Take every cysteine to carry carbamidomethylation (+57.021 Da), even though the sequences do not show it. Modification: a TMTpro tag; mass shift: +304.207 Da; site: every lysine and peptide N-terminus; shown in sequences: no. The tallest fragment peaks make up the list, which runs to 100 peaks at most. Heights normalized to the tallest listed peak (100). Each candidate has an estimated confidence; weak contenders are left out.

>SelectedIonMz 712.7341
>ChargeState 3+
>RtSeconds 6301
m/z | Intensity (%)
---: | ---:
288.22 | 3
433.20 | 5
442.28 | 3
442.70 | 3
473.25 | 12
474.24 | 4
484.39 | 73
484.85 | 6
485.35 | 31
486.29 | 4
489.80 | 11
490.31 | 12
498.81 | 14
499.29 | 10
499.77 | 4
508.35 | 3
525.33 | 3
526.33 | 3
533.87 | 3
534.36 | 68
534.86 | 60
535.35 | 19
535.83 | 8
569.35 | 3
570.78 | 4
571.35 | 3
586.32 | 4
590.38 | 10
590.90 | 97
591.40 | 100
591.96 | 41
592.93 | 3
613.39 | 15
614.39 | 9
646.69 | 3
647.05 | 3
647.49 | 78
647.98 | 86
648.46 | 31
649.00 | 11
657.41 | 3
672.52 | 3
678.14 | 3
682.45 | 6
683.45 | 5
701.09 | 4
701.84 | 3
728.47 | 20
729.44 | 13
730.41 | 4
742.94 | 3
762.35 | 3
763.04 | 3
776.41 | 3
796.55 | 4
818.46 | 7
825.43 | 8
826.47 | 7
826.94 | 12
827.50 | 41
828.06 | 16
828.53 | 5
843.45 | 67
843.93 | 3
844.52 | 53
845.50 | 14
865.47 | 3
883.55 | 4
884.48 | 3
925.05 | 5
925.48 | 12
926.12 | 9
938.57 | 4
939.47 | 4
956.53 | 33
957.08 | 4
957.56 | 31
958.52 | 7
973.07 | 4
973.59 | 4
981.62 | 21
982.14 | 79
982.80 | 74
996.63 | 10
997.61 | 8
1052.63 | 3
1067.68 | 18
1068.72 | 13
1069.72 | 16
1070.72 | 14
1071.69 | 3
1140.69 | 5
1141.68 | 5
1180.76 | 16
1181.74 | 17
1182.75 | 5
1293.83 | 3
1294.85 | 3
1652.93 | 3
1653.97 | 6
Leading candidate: TYINSLAILDDEPVIR
Confidence in the match: 0.99
Mods: only the fixed ones | Molecular formula: C90[13C]7H159N21[15N]2O30 | Calculated mass: 2135.1799 Da | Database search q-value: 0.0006
Marked peaks:
* 288.22 = y2
* 484.39 = y4
* 498.81 = b6^2+
* 534.36 = b7^2+
* 569.35 = b2
* 570.78 = y10^2+
* 590.90 = b8^2+
* 613.39 = y5
* 647.49 = b9^2+
* 682.45 = b3
* 728.47 = y6
* 796.55 = b4
* 825.43 = y7-H2O
* 826.94 = b12^2+
* 843.45 = y7
* 883.55 = b5
* 925.48 = b14^2+
* 938.57 = y8-H2O
* 956.53 = y8
* 981.62 = b15^2+
* 996.63 = b6
* 1052.63 = y9-NH3
* 1067.68 = b7
* 1068.72 = b7 isotope
* 1069.72 = y9
* 1070.72 = y9 isotope
* 1140.69 = y10
* 1141.68 = y10 isotope
* 1180.76 = b8
* 1293.83 = b9
* 1652.93 = b12

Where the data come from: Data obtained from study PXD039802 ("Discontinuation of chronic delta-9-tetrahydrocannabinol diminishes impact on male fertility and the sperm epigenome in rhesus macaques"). Taxonomy: Macaca mulatta. The sample: run type: fraction series; material: seminal fluid; mixed conditions: pre-THC, moderate THC, heavy THC and post-discontinuation samples plus pooled reference. Enzyme used for proteolysis: trypsin. Recorded on Orbitrap Fusion. Low-resolution MS/MS; allow 0.5 m/z on fragment masses.